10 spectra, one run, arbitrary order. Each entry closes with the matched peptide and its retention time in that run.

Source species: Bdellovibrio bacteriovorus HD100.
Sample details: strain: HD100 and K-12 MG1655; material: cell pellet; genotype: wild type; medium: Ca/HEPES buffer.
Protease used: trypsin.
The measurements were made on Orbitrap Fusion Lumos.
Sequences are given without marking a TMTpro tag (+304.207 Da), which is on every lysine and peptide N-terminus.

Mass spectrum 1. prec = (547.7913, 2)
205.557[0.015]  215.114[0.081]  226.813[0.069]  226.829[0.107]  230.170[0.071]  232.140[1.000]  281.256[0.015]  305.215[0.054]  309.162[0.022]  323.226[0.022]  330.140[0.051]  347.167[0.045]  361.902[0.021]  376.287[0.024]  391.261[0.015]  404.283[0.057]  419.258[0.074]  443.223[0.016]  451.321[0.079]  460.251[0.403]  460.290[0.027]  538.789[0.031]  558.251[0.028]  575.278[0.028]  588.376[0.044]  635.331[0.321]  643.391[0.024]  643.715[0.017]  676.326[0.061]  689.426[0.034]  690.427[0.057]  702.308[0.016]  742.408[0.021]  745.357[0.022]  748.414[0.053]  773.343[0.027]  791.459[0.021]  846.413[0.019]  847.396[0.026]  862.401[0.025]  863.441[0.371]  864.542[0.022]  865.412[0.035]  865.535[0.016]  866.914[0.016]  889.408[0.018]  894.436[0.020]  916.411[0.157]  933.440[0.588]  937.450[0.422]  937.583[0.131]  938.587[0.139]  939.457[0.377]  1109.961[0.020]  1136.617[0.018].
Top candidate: NTDLDGR (99%)
Fragment ions:
215.114: y2-NH3+
232.140: y2+
305.215: cleaved tag
330.140: y3-NH3+
347.167: y3+
391.261: a1+
419.258: b1+
443.223: y4-NH3+
460.251: y4+
538.789: prec-H2O++
558.251: y5-NH3+
575.278: y5+
635.331: b3+
676.326: y6+
748.414: b4+
846.413: b5-NH3+
863.441: b5+
RT (min): 30.6

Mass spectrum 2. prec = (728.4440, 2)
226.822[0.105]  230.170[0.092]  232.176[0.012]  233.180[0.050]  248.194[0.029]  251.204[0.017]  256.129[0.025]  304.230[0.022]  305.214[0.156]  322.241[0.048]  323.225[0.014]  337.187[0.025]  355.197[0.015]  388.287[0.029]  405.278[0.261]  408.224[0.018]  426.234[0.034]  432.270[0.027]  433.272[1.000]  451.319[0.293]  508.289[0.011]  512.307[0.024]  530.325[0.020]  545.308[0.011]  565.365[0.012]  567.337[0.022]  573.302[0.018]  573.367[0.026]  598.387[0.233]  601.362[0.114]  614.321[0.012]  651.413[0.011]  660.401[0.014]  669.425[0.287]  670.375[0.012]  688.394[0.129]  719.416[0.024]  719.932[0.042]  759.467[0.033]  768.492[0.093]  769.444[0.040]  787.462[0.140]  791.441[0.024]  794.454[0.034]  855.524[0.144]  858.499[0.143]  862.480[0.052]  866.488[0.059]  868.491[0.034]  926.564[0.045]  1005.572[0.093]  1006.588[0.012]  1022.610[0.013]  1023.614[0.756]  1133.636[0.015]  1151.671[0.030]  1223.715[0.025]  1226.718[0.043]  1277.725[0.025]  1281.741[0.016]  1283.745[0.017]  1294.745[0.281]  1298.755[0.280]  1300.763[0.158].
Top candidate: QPASVAFK (99%)
Fragment ions:
256.129: internal-PAS
305.214: cleaved tag
355.197: internal-PASV
405.278: a1+
426.234: internal-PASVA
433.272: b1+
451.319: y1+
512.307: y7++
530.325: b2+
573.302: internal-PASVAF
573.367: a3+
598.387: y2+
601.362: b3+
651.413: y3-H2O+
660.401: a4+
669.425: y3+
688.394: b4+
719.932: prec-NH3++
759.467: a5+
768.492: y4+
769.444: b5-H2O+
787.462: b5+
855.524: y5+
858.499: b6+
926.564: y6+
1005.572: b7+
1006.588: y7-NH3+
1023.614: y7+
RT (min): 56.2

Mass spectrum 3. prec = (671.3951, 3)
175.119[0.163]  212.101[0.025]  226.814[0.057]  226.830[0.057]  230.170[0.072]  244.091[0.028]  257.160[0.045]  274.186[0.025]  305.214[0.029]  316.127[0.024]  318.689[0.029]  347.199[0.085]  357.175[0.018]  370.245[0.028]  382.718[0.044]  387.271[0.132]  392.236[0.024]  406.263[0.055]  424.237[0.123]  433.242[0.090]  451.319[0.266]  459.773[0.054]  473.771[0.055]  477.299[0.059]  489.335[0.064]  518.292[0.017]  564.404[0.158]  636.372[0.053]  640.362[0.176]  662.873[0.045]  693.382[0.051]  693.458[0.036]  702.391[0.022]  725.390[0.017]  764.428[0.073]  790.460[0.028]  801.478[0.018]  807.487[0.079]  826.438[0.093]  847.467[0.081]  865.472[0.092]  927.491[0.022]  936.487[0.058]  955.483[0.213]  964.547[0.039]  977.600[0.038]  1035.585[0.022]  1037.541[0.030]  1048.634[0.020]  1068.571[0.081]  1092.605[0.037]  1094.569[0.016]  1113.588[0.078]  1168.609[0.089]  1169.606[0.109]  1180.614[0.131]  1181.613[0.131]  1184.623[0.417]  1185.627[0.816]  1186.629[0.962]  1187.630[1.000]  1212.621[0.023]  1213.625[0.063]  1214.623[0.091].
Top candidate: LAM[+15.9949]GATVAGLNEIK (99%)
Fragment ions:
305.214: cleaved tag
451.319: y1+
489.335: b2+
564.404: y2+
636.372: b3+
764.428: b5+
790.460: y4-NH3+
801.478: b6-CH4SO+
807.487: y4+
847.467: b6-H2O+
865.472: b6+
964.547: b7+
977.600: y6+
1035.585: b8+
1048.634: y7+
1092.605: b9+
Another precursor seems to contribute: TAYWELVR, charge 2, m/z 671.38; its peaks: y1+ 175.119, y2+ 274.186, y3+ 387.271, b2+ 477.299, b3+ 640.362, y5+ 702.391, b4+ 826.438, b5+ 955.483, b6+ 1068.571
RT (min): 72.0

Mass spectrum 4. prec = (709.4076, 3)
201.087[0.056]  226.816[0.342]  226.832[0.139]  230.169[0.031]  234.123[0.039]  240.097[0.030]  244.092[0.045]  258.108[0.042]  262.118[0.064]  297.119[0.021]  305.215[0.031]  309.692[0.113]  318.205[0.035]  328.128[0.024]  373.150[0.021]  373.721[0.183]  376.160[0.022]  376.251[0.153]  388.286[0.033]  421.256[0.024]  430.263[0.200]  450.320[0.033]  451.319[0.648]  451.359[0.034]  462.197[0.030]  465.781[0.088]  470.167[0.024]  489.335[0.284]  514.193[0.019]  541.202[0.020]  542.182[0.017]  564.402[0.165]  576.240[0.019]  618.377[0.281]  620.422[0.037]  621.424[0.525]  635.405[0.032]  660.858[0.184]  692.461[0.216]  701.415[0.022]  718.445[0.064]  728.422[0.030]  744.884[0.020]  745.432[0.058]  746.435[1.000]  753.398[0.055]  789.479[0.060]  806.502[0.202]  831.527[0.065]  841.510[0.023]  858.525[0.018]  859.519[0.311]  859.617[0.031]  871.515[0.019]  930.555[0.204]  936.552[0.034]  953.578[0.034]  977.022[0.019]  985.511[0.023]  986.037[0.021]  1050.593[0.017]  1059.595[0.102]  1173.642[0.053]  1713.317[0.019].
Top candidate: AIEQIAENFNAGLK (99%)
Fragment ions:
201.087: internal-AE
234.123: internal-NF-CO
240.097: internal-EQ-H2O
244.092: internal-EN
258.108: internal-EQ
262.118: internal-NF
305.215: cleaved tag
376.160: internal-NFN
376.251: b1+
451.319: y1+
462.197: internal-AENF
489.335: b2+
564.402: y2+
618.377: b3+
621.424: y3+
692.461: y4+
718.445: a4+
728.422: b4-H2O+
746.435: b4+
789.479: y5-NH3+
806.502: y5+
831.527: a5+
841.510: b5-H2O+
859.519: b5+
930.555: b6+
936.552: y6-NH3+
953.578: y6+
1050.593: y7-NH3+
1059.595: b7+
1173.642: b8+
RT (min): 85.6

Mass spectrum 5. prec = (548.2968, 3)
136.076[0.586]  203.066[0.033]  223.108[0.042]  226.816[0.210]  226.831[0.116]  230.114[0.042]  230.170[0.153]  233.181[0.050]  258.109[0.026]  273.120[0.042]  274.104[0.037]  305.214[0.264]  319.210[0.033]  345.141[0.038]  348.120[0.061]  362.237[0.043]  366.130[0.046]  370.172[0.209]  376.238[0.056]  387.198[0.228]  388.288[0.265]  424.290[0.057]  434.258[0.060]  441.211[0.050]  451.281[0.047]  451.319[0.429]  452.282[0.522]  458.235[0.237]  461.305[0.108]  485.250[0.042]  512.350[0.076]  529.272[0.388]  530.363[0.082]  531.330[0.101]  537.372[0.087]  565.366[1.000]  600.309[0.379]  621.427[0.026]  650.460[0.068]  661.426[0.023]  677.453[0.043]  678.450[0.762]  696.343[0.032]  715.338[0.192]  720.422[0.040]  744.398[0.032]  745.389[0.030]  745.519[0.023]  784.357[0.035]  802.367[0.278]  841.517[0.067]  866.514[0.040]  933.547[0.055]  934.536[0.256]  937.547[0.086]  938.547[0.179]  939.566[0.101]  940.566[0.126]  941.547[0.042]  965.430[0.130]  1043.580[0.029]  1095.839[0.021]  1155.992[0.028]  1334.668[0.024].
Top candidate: FIIYSDAAAPDR (99%)
Fragment ions:
136.076: Imm-Y
203.066: internal-SD
258.109: internal-DAA
273.120: y2-NH3+
274.104: internal-SDA
305.214: cleaved tag
345.141: internal-SDAA
348.120: internal-YSD-H2O
366.130: internal-YSD
370.172: y3-NH3+
387.198: y3+
424.290: a1+
441.211: y4-NH3+
452.282: b1+
458.235: y4+
529.272: y5+
537.372: a2+
565.366: b2+
600.309: y6+
650.460: a3+
678.450: b3+
715.338: y7+
784.357: y8-H2O+
802.367: y8+
841.517: b4+
965.430: y9+
1043.580: b6+
RT (min): 71.5

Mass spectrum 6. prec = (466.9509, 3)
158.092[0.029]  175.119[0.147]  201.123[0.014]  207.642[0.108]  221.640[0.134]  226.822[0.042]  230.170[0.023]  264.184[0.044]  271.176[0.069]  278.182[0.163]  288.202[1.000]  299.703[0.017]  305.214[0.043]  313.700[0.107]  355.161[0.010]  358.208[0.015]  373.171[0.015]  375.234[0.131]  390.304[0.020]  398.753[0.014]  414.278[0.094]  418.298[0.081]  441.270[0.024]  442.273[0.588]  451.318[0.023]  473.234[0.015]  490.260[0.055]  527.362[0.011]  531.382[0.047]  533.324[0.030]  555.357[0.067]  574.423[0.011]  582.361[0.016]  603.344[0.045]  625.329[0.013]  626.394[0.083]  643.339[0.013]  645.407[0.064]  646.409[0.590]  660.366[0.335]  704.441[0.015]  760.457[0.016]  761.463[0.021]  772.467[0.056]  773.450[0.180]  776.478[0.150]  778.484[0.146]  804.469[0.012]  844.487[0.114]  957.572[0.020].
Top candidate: HLAIGIDSLR (99%)
Fragment ions:
158.092: y1-NH3+
175.119: y1+
201.123: internal-SL
221.640: b1++
271.176: y2-NH3+
278.182: b2++
288.202: y2+
305.214: cleaved tag
313.700: b3++
358.208: y3-NH3+
373.171: internal-GIDS
375.234: y3+
398.753: b5++
414.278: a1+
442.273: b1+
473.234: y4-NH3+
490.260: y4+
527.362: a2+
555.357: b2+
603.344: y5+
626.394: b3+
643.339: y6-NH3+
660.366: y6+
773.450: y7+
778.484: b5-H2O+
844.487: y8+
957.572: y9+
RT (min): 63.8

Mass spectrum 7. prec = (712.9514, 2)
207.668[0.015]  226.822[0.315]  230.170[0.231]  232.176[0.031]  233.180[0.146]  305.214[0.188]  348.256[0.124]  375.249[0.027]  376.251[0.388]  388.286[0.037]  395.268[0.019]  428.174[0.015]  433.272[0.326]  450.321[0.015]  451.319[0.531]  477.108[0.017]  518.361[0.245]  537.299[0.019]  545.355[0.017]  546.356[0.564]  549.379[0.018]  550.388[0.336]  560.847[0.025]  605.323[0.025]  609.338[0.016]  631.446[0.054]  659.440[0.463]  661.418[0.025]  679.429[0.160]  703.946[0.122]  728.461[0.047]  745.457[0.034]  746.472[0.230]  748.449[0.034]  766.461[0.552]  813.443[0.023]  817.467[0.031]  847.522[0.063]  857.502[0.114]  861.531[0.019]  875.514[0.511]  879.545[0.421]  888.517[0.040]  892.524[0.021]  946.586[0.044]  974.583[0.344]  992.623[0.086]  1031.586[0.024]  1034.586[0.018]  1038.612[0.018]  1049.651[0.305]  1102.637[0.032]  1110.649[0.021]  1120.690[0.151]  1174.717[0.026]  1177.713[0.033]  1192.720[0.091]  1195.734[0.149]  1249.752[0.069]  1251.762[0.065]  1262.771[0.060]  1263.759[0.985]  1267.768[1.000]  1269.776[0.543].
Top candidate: AGILSEVK (99%)
Fragment ions:
305.214: cleaved tag
348.256: a1+
376.251: b1+
433.272: b2+
451.319: y1+
518.361: a3+
546.356: b3+
550.388: y2+
631.446: a4+
659.440: b4+
661.418: y3-H2O+
679.429: y3+
703.946: prec-H2O++
728.461: b5-H2O+
746.472: b5+
748.449: y4-H2O+
766.461: y4+
847.522: a6+
857.502: b6-H2O+
861.531: y5-H2O+
875.514: b6+
879.545: y5+
946.586: a7+
974.583: b7+
992.623: y6+
1049.651: y7+
RT (min): 68.7

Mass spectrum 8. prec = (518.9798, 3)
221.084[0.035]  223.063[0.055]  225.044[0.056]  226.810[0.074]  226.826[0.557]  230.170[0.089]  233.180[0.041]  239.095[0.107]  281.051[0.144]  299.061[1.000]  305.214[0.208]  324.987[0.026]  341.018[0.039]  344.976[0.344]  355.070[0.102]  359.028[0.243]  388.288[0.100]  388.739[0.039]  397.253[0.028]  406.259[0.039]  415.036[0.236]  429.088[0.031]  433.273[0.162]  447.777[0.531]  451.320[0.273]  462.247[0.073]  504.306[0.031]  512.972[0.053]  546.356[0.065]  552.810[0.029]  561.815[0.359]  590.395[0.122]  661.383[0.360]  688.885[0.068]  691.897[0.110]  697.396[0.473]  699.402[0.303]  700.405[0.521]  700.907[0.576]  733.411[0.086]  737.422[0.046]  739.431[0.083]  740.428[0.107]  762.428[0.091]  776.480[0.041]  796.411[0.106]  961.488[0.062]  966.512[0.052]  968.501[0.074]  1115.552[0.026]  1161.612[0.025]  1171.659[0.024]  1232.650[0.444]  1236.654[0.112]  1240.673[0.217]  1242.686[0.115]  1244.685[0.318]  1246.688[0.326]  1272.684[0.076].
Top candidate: QLDTWRK (98%)
Fragment ions:
305.214: cleaved tag
388.739: y3-NH3++
397.253: y3++
433.273: b1+
447.777: y4++
451.320: y1+
512.972: prec-H2O+++
546.356: b2+
552.810: b6++
590.395: y2-NH3+
661.383: b3+
762.428: b4+
776.480: y3-NH3+
RT (min): 52.8

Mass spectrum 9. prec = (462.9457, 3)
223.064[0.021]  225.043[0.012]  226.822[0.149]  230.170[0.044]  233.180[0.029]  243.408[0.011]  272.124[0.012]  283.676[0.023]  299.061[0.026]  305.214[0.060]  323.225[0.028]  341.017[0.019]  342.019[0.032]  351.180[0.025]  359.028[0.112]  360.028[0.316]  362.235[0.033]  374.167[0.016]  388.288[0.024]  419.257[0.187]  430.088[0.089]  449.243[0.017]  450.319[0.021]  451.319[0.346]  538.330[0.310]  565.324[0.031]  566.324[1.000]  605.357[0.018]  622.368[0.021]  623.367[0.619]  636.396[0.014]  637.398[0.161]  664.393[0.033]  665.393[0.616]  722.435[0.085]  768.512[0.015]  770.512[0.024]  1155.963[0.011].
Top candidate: GGFVVGDK (99%)
Fragment ions:
272.124: internal-VGD
283.676: y2++
305.214: cleaved tag
362.235: b1+
419.257: b2+
451.319: y1+
538.330: a3+
566.324: b3+
605.357: y3-H2O+
623.367: y3+
637.398: a4+
665.393: b4+
722.435: y4+
RT (min): 58.8

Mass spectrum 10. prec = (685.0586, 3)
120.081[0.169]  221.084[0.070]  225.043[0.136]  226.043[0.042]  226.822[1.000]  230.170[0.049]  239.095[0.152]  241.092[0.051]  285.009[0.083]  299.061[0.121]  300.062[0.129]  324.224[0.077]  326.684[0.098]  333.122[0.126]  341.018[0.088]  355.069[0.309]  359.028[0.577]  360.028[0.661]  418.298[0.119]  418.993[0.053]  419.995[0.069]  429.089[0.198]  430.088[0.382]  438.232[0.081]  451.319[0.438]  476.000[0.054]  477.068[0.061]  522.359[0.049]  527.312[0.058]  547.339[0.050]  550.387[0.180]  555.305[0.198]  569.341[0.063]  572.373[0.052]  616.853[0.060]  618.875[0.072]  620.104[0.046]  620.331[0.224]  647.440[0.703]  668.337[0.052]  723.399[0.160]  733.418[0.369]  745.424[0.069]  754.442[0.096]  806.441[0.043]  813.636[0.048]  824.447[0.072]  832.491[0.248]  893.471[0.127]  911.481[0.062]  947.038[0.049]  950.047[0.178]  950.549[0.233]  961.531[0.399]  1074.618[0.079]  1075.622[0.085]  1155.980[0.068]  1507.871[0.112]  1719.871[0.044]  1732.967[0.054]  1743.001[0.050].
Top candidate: WELVELM[+15.9949]GQPVK (99%)
Fragment ions:
324.224: y3++
333.122: internal-M[+15.9949]GQ
451.319: y1+
550.387: y2+
620.331: b2+
647.440: y3+
733.418: b3+
832.491: b4+
961.531: b5+
1074.618: b6+
1075.622: b6+ M+1
RT (min): 82.5